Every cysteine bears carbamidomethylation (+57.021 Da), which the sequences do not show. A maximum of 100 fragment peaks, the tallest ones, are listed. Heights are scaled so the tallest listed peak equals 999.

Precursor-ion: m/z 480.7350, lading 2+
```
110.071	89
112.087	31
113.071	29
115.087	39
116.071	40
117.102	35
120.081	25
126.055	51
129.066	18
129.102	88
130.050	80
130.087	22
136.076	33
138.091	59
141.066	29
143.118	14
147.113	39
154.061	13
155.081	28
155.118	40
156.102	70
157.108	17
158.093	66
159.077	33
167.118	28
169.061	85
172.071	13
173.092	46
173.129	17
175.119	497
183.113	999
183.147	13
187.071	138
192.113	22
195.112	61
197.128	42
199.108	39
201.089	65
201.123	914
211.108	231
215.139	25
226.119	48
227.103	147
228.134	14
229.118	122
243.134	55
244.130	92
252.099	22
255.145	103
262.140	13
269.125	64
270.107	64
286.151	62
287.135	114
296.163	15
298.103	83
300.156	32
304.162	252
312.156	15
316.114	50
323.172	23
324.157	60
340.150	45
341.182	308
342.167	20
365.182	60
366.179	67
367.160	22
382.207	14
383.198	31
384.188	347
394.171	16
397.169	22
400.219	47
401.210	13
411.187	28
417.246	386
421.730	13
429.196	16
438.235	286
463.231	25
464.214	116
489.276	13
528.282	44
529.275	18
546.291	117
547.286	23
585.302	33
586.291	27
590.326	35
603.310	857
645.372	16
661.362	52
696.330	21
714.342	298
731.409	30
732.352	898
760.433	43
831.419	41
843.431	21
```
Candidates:
  EVEGELER (confidence 99%)
PTMs: none; Mass error: -0.6 ppm; Bonds covered: 7 of 7; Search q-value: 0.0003; Protein: Laminin subunit gamma-2 (LAMC2, Q13753); Organism: Homo sapiens; Measured neutral mass: 959.455 Da
Fragment assignments:
  201.123 a2
  732.352 y6
  603.310 y5
  175.119 y1
  417.246 y3
  714.342 y6-H2O
  304.162 y2
  211.108 b2-H2O
  187.071 internal-EG
  229.118 b2
  546.291 y4
  287.135 y2-NH3
  169.061 internal-EG-H2O
  298.103 internal-EGE-H2O
  158.093 y1-NH3
  286.151 y2-H2O
  243.134 internal-EL
  316.114 internal-EGE
  400.219 y3-NH3
  340.150 b3-H2O
  528.282 y4-H2O
  831.419 y7
  159.077 internal-EG-CO
  585.302 y5-H2O
  300.156 internal-GEL
  112.087 Imm-R-NH3
  215.139 internal-EL-CO
  397.169 b4-H2O
  157.108 y1-H2O
  429.196 internal-EGEL

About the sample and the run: Taxonomy: Homo sapiens. Experimental condition: material: integrin adhesion complexes from keratinocytes; time: 72 h culture; extract: DTBP-crosslinked integrin adhesion complex isolation, in-gel trypsin digestion. The protease used was trypsin. Data were collected on Q Exactive HF.